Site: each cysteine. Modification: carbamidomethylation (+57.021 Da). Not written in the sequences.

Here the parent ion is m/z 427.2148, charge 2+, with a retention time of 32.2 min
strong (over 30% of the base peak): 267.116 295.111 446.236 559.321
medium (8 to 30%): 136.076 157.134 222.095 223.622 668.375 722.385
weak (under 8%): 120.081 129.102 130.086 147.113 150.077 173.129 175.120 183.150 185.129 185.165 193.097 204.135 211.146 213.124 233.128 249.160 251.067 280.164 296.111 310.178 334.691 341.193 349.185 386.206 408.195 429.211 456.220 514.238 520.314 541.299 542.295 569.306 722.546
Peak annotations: 175.120 y1; 349.185 y3; 446.236 y4; 223.622 y4++; 559.321 y5; 280.164 y5++; 722.385 y6; 295.111 b2; 408.195 b3; 429.211 y4-NH3; 542.295 y5-NH3; 267.116 a2; 183.150 int IP-CO; 211.146 int IP; 136.076 imm(Y)
Suggested sequence: MYIPSSR
Match confidence: 0.98
Modifications: none | Theoretical neutral mass: 852.4164 Da | Precursor error: -1.6 ppm | Intensity explained: 77% | Neutral mass: 852.415 Da | Order taken from the database: none

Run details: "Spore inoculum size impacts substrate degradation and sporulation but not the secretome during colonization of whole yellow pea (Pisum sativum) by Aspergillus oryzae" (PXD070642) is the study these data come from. The study covers Lathyrus oleraceus and Aspergillus oryzae RIB40. The sample: material: aqueous extract of colonized pea; time: 7 days; medium: whole yellow pea (solid-state fermentation). The enzyme used for digestion was trypsin. The mass spectrometer used for acquisition was Orbitrap Exploris 480.